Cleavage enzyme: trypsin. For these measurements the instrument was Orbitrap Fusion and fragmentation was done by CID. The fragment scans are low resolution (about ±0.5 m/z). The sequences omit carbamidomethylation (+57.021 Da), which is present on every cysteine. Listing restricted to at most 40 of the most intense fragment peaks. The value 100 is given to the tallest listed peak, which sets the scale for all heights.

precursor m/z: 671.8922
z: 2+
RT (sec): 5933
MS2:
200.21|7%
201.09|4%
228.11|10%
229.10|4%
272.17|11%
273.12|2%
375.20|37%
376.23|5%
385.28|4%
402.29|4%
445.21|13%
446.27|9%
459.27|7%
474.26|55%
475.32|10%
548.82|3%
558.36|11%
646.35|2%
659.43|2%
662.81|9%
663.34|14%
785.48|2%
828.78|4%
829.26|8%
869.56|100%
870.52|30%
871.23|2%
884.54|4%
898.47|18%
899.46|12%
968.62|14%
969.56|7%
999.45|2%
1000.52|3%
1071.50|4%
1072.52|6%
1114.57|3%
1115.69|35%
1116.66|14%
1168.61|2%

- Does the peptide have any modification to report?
  Nope.

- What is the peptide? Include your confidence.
  NIFVPLTVGGGIR, firm, 99%

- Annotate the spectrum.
  869.56 = y9, 474.26 = b4, 375.20 = b3, 1115.69 = y11, 870.52 = y9+i, 1116.66 = y11+i, 968.62 = y10, 558.36 = y6, 228.11 = b2, 475.32 = b4+i, 662.81 = precursor-H2O(2+), 459.27 = y5, 200.21 = a2, 969.56 = y10+i, 376.23 = b3+i, 402.29 = y4, 884.54 = b8, 385.28 = y4-NH3, 785.48 = b7, 659.43 = y7, 1168.61 = b12

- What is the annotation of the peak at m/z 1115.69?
  m/z 1115.69, ion y11, the last 11 residues (FVPLTVGGGIR), charge 1+.

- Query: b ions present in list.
  b2, b3, b4, b7, b8 and b12.